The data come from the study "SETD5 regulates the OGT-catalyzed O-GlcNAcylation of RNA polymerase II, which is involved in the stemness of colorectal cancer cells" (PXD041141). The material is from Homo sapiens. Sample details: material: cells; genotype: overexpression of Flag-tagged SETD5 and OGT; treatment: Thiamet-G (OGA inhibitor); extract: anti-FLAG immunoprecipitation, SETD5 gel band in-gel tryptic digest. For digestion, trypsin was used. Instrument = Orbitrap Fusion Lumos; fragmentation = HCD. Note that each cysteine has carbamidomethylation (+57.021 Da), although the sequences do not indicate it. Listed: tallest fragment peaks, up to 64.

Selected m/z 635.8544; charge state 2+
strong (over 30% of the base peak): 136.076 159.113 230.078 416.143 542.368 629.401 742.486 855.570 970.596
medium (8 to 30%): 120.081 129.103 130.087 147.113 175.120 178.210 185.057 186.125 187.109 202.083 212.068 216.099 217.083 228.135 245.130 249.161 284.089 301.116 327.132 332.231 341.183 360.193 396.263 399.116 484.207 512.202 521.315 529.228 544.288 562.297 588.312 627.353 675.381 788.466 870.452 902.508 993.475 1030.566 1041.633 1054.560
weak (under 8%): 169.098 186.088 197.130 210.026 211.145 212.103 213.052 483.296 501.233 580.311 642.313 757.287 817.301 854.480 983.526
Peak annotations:
175.120	y1
284.089	b3-NH3
301.116	b3
399.116	b4-NH3
416.143	b4
501.233	a5
512.202	b5-NH3
529.228	b5
629.401	y5
642.313	b6
742.486	y6
855.570	y7
970.596	y8
Assignment: GDQDLILLEVR
ID confidence: 65%
Alternative assignments: GDQLDILLEVR [10%]; another sequence or form [25%]